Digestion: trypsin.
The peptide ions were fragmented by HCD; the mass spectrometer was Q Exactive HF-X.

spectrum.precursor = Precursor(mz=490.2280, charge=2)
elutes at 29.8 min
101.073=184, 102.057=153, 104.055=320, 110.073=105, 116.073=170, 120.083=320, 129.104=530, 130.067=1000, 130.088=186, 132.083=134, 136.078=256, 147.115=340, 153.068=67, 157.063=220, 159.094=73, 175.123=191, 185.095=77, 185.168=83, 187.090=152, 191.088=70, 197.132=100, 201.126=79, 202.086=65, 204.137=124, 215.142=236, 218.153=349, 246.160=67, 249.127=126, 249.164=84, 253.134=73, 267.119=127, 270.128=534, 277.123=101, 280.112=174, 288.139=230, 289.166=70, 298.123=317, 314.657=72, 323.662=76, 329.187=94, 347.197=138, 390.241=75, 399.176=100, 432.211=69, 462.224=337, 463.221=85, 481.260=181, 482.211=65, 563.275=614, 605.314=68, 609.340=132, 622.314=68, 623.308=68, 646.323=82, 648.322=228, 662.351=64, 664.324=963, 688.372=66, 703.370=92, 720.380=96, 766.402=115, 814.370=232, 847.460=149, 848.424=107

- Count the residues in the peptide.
  8 residues in total.

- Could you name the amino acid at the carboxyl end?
  Lysine [K].

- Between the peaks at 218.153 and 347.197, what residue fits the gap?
  Peak-to-peak difference 129.044; matches glutamate (E), residue mass 129.043.

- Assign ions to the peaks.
  y1 +K at 147.115; y2 +A at 218.153; y3 +E at 347.197; y4 +D at 462.224; y5 +T at 563.275; y6 +T at 664.324; y1-H2O at 129.104; y1-NH3 at 130.088; y2-NH3 at 201.126; y3-H2O at 329.187; y6-H2O^2 at 323.662; b2-H2O at 298.123; b3-H2O at 399.176; a1 at 102.057; a2 at 288.139; imm. W at 159.094

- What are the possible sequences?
  * EWTTDEAK 99%

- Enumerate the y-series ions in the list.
  y1, y2, y3, y4, y5 and y6.